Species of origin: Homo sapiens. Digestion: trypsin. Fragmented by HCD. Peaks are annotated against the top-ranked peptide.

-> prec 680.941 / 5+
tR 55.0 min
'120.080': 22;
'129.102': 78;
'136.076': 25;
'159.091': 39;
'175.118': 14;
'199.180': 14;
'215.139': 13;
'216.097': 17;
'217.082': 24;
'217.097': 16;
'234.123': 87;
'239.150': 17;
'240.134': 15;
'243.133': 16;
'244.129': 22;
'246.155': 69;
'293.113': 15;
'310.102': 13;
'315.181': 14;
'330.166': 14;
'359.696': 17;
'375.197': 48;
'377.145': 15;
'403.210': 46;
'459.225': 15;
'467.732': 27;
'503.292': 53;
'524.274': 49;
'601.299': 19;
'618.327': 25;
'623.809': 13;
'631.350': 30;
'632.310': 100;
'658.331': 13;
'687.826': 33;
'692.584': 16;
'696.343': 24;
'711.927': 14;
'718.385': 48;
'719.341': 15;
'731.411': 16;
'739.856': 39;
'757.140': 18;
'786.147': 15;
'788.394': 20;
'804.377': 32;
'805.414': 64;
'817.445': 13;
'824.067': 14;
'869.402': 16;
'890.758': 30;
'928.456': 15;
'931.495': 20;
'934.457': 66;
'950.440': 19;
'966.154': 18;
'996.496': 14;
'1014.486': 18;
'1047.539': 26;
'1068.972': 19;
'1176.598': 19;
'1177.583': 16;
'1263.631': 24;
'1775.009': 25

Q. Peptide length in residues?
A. 28 amino acid residues.

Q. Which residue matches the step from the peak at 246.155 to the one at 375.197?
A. That is a gap of 129.042, so it matches glutamate (E) (residue mass 129.043).

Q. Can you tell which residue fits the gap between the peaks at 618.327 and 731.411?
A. Gap 113.084: leucine or isoleucine (L/I), residue mass 113.084.

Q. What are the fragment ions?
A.
120.080  immonium F
136.076  immonium Y
159.091  immonium W
175.118  y1
215.139  int. EL-CO
216.097  int. SQ
217.082  int. ES
234.123  a2
240.134  y6(3+)
243.133  int. EL
244.129  int. DK
246.155  y2
293.113  int. YE
315.181  int. WK
330.166  int. SEL
359.696  y6(2+)
375.197  y3
377.145  b3
403.210  y7(2+)
459.225  y8-NH3(2+)
467.732  y8(2+)
503.292  y4
524.274  y9(2+)
601.299  b5-NH3
618.327  b5
631.350  y5
632.310  y11(2+)
687.826  y12-NH3(2+)
696.343  y12(2+)
718.385  y6
719.341  y18(3+)
731.411  b6
739.856  y13(2+)
788.394  y7-NH3
804.377  y14(2+)
805.414  y7
824.067  y20(3+)
890.758  y22(3+)
928.456  y23(3+)
931.495  b8
934.457  y8
950.440  y16(2+)
966.154  y24(3+)
996.496  b16-H2O(2+)
1014.486  y17(2+)
1047.539  y9
1176.598  y10
1177.583  b19(2+)
1263.631  y11

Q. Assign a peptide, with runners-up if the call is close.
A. NFDKILAEWKQKYEESQSELESSQKEAR
Estimated confidence: 99%

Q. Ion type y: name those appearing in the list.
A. y1, y2, y3, y4, y5, y6, y7, y8, y9, y10, y11, y12, y13, y14, y16, y17, y18, y20, y22, y23 and y24.